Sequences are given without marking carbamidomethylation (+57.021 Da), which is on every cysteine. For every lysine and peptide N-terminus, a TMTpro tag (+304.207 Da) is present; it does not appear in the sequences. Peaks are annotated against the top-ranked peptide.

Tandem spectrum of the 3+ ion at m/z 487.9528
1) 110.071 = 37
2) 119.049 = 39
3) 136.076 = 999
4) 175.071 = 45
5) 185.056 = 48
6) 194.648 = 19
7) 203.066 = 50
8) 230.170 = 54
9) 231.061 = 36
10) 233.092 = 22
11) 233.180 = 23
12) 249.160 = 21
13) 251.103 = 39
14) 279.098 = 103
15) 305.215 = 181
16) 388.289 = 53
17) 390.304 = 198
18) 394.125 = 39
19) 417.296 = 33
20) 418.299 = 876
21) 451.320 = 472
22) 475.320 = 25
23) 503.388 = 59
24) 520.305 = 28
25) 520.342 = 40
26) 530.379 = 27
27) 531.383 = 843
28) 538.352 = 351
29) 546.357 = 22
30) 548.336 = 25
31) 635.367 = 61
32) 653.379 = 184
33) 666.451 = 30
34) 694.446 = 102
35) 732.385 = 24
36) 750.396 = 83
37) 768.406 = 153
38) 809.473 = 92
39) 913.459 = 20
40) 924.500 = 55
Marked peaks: {"y1 +K": 451.32, "y2 +S": 538.35, "y3 +D": 653.38, "y4 +D": 768.41, "b1 +I": 418.30, "b2 +I": 531.38, "b3 +Y": 694.45, "b4 +D": 809.47, "b5 +D": 924.50, "y2-H2O": 520.34, "y3-H2O": 635.37, "y4-H2O": 750.40, "y5-H2O": 913.46, "a1": 390.30, "a2": 503.39, "a3": 666.45, "internal DS-CO": 175.07, "internal DS-H2O": 185.06, "internal DS": 203.07, "internal DD": 231.06, "internal YD-CO": 251.10, "internal YD": 279.10, "internal YDD": 394.13, "immonium Y": 136.08, "intact tag": 305.22}
First choice: IIYDDSK (confidence 99%)
Modifications: only the fixed ones | Molecular formula: C54[13C]14H110N10[15N]4O20 | Precursor error: -0.4 ppm | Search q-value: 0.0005

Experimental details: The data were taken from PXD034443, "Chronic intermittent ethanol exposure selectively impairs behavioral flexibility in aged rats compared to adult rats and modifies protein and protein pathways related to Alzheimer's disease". organism=Rattus norvegicus. Conditions of this sample: material: hippocampus; time: young adult (8 weeks old at start); tmt mix: ethanol gavage and water gavage rats; fraction: 4. Digestion enzyme: trypsin. For these measurements the instrument was Q Exactive HF.